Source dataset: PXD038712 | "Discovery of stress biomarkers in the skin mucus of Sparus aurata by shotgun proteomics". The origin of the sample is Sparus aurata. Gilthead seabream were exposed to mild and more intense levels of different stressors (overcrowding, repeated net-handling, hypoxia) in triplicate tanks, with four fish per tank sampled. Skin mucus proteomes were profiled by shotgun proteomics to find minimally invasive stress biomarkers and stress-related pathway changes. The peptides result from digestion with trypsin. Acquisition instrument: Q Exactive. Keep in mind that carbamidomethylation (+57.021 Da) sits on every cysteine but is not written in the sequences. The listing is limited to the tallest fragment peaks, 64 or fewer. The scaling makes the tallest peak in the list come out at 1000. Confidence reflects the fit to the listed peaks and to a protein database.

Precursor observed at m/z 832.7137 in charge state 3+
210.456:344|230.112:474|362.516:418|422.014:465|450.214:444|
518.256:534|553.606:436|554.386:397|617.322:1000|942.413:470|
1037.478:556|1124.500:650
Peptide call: TQSQDDLSAPSELSGSTDNLSESK, 60%
Explained peaks:
  450.214 y4
  1037.478 y10
  1124.500 y11
  230.112 b2